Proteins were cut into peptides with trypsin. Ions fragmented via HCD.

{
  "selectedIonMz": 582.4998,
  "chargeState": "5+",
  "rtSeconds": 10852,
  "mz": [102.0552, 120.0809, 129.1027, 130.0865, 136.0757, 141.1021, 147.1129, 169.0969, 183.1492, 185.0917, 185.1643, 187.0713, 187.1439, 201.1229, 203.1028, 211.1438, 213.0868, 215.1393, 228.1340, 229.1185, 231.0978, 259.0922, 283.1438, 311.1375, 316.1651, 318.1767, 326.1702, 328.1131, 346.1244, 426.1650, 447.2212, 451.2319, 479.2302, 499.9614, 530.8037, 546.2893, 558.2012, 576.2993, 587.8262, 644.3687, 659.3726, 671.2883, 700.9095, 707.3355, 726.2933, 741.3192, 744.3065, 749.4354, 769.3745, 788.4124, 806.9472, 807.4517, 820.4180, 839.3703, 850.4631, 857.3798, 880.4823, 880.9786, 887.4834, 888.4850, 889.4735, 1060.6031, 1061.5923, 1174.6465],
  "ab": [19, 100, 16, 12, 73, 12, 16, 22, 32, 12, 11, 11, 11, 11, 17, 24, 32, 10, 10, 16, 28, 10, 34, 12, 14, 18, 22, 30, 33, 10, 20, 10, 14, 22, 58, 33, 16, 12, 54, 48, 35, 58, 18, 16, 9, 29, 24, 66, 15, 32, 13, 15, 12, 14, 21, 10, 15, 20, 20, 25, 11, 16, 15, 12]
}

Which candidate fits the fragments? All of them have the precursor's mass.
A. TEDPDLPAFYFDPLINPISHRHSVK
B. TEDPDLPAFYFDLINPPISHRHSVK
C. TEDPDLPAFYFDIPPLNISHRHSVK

TEDPDLPAFYFDPLINPISHRHSVK, option A. Matched b and y ion counts: 17 for A, 13 for B and 12 for C.

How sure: 99%
Assigned peaks: 102.0552 [immonium E] | 120.0809 [immonium F] | 129.1027 [y1-H2O+] | 130.0865 [y1-NH3+] | 136.0757 [immonium Y] | 141.1021 [int(PA-CO)] | 147.1129 [y1+] | 169.0969 [int(PA)] | 183.1492 [int(LP-CO)] | 201.1229 [int(IS)] | 203.1028 [a2+] | 211.1438 [int(LP)] | 213.0868 [b2-H2O+] | 228.1340 [int(IN)] | 229.1185 [int(DL)] | 231.0978 [b2+] | 283.1438 [int(FY-CO)] | 311.1375 [int(FY)] | 316.1651 [int(PAF)] | 326.1702 [int(PDL)] | 328.1131 [b3-H2O+] | 346.1244 [b3+] | 426.1650 [int(YFD)] | 479.2302 [int(PAFY)] | 499.9614 [y13+++] | 530.8037 [y9++] | 558.2012 [b5+] | 587.8262 [y10++] | 644.3687 [y11++] | 671.2883 [b6+] | 700.9095 [y12++] | 741.3192 [int(PAFYFD)] | 749.4354 [y13++] | 806.9472 [y14++] | 807.4517 [y14++ M+1] | 839.3703 [b8+] | 850.4631 [y7+] | 880.4823 [y15++] | 880.9786 [y15++ M+1] | 1060.6031 [y9+] | 1174.6465 [y10+]